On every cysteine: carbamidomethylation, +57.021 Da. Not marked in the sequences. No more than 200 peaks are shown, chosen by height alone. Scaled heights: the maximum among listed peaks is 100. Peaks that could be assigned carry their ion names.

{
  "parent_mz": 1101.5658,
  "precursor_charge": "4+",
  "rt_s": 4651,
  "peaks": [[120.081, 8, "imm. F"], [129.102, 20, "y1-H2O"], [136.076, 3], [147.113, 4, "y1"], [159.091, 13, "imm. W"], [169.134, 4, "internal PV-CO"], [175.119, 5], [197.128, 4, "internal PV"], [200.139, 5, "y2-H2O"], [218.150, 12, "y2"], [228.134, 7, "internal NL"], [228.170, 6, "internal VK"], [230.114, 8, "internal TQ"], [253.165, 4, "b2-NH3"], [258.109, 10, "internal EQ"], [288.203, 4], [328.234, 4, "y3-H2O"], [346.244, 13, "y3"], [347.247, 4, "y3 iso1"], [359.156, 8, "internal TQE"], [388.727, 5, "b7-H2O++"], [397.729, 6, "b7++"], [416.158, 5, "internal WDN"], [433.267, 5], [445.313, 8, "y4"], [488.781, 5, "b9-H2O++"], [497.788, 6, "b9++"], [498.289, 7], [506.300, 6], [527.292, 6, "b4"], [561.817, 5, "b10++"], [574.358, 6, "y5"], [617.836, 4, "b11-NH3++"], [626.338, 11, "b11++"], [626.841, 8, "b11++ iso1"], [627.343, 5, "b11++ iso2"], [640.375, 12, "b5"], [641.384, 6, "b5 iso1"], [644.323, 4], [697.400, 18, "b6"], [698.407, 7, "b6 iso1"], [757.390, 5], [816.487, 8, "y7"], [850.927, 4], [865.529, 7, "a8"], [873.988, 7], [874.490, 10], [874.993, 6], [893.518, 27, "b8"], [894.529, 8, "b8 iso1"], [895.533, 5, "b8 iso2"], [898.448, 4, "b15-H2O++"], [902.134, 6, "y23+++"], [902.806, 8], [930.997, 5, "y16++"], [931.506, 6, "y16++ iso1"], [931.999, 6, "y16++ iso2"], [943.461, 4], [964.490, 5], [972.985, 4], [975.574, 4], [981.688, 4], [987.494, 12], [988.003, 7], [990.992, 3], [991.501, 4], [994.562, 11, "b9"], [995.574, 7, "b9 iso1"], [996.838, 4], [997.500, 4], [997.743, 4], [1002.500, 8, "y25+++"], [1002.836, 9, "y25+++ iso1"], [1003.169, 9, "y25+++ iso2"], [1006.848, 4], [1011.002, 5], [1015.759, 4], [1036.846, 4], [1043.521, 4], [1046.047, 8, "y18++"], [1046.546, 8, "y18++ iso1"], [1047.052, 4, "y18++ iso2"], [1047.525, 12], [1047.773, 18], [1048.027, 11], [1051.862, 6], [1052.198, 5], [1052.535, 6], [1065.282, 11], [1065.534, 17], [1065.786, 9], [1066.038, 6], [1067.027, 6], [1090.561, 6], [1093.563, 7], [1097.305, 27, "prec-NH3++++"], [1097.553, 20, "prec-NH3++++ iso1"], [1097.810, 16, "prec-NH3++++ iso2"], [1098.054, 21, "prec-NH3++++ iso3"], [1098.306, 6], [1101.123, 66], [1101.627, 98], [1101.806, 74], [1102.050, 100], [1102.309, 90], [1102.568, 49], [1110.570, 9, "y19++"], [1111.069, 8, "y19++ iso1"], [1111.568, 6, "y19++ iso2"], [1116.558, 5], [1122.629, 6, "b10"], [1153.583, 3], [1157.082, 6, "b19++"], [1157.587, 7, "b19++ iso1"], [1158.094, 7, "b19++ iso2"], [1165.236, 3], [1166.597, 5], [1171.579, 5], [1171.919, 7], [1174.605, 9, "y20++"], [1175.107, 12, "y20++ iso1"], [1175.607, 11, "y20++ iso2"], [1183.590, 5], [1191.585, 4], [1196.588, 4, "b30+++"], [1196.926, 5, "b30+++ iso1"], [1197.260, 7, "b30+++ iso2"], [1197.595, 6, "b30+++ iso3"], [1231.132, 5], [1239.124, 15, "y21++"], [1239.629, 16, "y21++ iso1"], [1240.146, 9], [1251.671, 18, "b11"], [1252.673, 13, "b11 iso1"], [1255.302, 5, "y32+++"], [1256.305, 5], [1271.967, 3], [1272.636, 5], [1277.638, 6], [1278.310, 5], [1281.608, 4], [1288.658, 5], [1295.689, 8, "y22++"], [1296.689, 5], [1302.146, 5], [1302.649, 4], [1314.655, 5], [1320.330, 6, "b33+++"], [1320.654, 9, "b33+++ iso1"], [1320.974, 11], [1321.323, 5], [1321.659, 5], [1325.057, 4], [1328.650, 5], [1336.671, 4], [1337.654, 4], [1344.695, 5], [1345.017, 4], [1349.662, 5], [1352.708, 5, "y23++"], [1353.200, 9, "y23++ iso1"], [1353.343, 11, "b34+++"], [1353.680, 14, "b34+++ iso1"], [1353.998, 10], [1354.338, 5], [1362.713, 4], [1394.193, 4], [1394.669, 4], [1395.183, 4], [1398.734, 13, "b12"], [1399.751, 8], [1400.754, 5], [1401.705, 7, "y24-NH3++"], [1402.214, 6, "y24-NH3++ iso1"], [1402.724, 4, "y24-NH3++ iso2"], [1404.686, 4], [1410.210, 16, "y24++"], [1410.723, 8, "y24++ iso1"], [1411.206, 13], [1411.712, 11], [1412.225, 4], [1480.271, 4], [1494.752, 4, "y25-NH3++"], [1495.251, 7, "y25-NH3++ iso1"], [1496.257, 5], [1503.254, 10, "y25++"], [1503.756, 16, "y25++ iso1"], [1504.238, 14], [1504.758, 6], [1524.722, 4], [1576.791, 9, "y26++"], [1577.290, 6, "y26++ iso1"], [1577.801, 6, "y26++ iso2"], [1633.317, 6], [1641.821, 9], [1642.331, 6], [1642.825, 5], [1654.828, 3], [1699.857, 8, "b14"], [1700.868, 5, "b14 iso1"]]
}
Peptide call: LREQLGPVTQEFWDNLEKETEGLRQEMSKDLEEVKAK
Estimated confidence: very high, 99%
Theoretical neutral mass: 4402.2115 Da; Precursor mass error: +5.1 ppm; Cleavages seen: 23 of 36; Taxon: Homo sapiens; Residues whose order the peaks leave open: L1-Q4, T20-E21, G22-D30, L31-E32

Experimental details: The sample is from Homo sapiens. Recorded for this sample: clinical group: histologically normal; time: fetal; material: ovary; extract: basic reversed-phase peptide fractionation; method: basic reversed-phase fractionation, LTQ Orbitrap Elite; fraction: 01. The proteins were cleaved with trypsin. Fragmentation was carried out by HCD.